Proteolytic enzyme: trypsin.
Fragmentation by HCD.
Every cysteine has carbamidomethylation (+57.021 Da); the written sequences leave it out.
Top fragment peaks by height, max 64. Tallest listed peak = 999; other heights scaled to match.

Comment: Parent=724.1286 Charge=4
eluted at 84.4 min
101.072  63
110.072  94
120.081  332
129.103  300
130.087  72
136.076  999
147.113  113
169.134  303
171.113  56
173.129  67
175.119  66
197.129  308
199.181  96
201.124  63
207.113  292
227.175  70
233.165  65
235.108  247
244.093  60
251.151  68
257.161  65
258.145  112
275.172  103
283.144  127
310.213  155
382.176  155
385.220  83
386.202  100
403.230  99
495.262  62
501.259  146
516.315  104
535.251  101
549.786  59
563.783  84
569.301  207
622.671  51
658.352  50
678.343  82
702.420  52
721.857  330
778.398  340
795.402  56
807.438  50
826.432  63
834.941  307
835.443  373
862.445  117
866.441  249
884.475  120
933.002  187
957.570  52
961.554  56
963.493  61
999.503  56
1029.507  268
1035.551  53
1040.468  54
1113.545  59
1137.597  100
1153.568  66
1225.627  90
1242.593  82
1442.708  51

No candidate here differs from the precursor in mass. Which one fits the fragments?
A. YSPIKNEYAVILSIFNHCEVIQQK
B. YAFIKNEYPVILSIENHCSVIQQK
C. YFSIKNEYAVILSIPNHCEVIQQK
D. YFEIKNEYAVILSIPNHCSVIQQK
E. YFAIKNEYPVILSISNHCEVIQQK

Option B.

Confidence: very high, 99%
Identified fragments: imm(Y) 136.076; y14++ M+1 835.443; y13++ 778.398; imm(F) 120.081; y12++ 721.857; internal-PV 197.129; y14++ 834.941; internal-PV-CO 169.134; y1-H2O 129.103; a2 207.113; b8 1029.507; b7 866.441; b2 235.108; y16++ 933.002; b3 382.176; internal-PVI 310.213; y15++ 884.475; y7 862.445; y1 147.113; y2-NH3 258.145; y4 516.315; y2 275.172; internal-KNEY 535.251; y3-NH3 386.202; y3 403.230; internal-IL-CO 199.181; imm(H) 110.072; b10 1225.627; b9++ 563.783; y3-H2O 385.220; y11++ 678.343; y10 1242.593; y1-NH3 130.087; internal-IL 227.175; internal-LS-CO 173.129; y2-H2O 257.161; y14-NH3++ 826.432; internal-LS 201.124; imm(Q) 101.072; b4 495.262; internal-NE 244.093; y9 1113.545; y8 999.503; y6 702.420; y12 1442.708